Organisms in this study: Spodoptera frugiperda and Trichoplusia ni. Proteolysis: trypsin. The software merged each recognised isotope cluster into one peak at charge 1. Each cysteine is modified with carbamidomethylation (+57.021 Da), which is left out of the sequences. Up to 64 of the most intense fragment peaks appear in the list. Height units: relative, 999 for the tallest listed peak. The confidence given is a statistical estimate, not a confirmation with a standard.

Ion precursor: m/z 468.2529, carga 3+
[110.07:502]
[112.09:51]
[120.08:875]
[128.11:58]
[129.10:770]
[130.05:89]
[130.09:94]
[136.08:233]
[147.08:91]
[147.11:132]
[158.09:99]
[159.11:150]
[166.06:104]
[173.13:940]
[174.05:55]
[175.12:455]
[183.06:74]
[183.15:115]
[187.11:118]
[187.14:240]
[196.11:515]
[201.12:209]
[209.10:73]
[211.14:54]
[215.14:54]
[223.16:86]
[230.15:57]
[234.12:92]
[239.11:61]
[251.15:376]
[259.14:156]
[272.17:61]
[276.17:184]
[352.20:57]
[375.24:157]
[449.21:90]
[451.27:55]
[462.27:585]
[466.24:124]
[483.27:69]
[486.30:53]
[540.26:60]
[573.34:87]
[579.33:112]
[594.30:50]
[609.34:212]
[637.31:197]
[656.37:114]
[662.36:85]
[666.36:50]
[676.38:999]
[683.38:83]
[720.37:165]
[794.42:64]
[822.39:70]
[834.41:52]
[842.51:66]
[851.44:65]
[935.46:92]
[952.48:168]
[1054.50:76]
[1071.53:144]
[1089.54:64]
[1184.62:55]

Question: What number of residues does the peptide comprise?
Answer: A total of 12 residues.

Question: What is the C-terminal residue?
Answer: Arginine (R).

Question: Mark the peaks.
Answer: y1 +R 175.12; y2 +T 276.17; y3 +V 375.24; y4 +S 462.27; y5 +F 609.34; y7 +NQ 851.44; y8 +T 952.48; y9 +H 1089.54; b2 +TV 201.12; b4 +LH 451.27; b6 +TN 666.36; b7 +Q 794.42; y1-NH3 158.09; y2-NH3 259.14; y6-NH3 720.37; y7-NH3 834.41; y8-NH3 935.46; y9-H2O 1071.53; y10-H2O 1184.62; a2 173.13; internal-SV-CO 159.11; internal-SV 187.11; internal-LH-CO 223.16; internal-HT 239.11; internal-LH 251.15; internal-LHT 352.20; internal-LHTN 466.24; imm H 110.07; imm R-NH3 112.09; imm F 120.08

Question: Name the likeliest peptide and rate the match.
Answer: TVLHTNQFSVTR
Estimated confidence: secure

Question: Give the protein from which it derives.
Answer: Endoplasmic reticulum-Golgi intermediate compartment protein 3 (LOC118273686, A0A9R0DAT8, Spodoptera frugiperda), residues 295 to 306 (shared; other genes: 1).